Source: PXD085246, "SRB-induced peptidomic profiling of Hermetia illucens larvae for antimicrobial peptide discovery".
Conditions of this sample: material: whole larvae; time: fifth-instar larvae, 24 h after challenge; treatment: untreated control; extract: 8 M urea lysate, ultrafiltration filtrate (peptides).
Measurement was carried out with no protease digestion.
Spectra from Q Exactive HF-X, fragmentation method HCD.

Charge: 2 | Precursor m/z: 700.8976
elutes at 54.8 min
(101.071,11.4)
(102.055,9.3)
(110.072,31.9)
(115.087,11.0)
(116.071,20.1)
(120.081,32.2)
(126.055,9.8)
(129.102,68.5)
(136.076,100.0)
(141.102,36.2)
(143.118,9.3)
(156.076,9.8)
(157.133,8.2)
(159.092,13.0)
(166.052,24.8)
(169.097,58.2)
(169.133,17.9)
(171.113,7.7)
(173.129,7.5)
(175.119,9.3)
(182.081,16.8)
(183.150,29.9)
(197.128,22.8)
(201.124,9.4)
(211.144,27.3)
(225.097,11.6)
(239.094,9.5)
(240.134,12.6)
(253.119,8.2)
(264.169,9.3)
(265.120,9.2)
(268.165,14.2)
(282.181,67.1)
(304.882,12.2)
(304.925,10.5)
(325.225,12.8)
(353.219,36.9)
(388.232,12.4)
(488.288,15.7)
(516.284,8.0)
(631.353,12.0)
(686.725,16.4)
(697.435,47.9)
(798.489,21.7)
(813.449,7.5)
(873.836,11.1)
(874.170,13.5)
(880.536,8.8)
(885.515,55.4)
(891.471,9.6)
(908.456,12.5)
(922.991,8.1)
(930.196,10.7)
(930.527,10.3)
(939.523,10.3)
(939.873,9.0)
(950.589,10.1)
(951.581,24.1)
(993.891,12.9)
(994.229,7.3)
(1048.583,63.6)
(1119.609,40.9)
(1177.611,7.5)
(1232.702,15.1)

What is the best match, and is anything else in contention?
{"APLAYSTPLVAARA": "confident"}

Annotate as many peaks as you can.
388.23 y4 | 697.44 y7 | 798.49 y8 | 885.52 y9 | 1048.58 y10 | 1119.61 y11 | 1232.70 y12 | 169.10 b2 | 282.18 b3 | 353.22 b4 | 516.28 b5 | 264.17 b3-18 | 141.10 a2 | 325.23 a4 | 488.29 a5 | 143.12 internal-VA-28 | 171.11 internal-VA | 183.15 internal-PL-28 | 211.14 internal-PL | 136.08 imm(Y)

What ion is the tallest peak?
m/z 136.076 is labelled imm(Y), which refers to the immonium ion of tyrosine.